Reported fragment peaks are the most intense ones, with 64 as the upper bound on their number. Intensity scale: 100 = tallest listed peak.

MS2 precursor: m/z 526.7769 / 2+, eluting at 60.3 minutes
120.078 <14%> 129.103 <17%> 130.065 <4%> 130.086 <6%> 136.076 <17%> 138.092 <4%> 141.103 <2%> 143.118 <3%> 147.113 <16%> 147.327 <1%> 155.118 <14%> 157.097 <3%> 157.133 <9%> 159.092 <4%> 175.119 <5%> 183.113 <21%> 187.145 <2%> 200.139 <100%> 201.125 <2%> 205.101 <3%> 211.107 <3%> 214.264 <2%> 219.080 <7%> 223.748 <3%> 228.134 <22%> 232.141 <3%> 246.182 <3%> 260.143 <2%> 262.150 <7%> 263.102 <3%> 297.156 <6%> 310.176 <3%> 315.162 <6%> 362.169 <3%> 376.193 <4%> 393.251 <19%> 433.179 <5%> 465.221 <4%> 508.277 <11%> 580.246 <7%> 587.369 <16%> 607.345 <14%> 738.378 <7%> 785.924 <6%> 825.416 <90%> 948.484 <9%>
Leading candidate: NLSMVDFVK (confidence 99%)
Precursor mass error: +1.9 ppm
Matched intensity: 72%
Cleavages seen: 7 of 8
Stretches of unproven order: N1-L2
Interpreted peaks: {"a2": 200.14, "y7": 825.42, "b2": 228.13, "int(LS-H2O)": 183.11, "y3": 393.25, "y1-H2O": 129.10, "y1": 147.11, "immonium F": 120.08, "y5": 607.35, "y4": 508.28, "y6": 738.38, "int(SM)": 219.08, "b3-H2O": 297.16, "y1-NH3": 130.09, "b3": 315.16, "int(VDF)": 362.17, "int(DF)": 263.10, "b2-NH3": 211.11, "y2": 246.18, "int(LS)": 201.13}

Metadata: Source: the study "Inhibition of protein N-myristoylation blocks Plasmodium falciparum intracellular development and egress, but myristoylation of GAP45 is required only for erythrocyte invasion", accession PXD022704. The biological source of the sample is Plasmodium falciparum 3D7. The peptides result from digestion with trypsin. Tandem mass spectra were obtained on Q Exactive.